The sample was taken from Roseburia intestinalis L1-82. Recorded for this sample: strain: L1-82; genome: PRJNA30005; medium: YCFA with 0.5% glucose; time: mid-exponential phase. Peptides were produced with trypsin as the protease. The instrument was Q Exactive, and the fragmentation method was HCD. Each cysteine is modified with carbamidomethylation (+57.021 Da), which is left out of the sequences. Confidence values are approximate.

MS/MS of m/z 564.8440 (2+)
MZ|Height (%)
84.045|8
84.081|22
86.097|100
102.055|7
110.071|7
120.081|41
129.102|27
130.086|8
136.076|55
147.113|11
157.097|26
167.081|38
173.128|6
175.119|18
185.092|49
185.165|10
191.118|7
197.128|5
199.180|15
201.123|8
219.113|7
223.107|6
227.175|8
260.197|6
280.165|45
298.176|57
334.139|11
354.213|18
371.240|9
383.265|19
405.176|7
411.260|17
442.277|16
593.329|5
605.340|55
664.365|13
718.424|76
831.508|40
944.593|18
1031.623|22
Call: PSLIIYAPVR (0.99)
Chemical formula: C54H89N13O13
Calculated monoisotopic mass: 1127.6703 Da
Cleavages seen: 8 of 9
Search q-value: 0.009
Order not fixed by the main ion series: P8-V9
Matched peaks: 175.12: y1, 371.24: y3, 442.28: y4, 605.34: y5, 718.42: y6, 831.51: y7, 944.59: y8, 1031.62: y9, 185.09: b2, 298.18: b3, 411.26: b4, 354.21: y3-NH3, 167.08: b2-H2O, 280.17: b3-H2O, 157.10: a2, 383.27: a4, 173.13: int SL-CO, 197.13: int PV, 199.18: int LI-CO, 201.12: int SL, 227.18: int LI, 86.10: Imm-L/I, 136.08: Imm-Y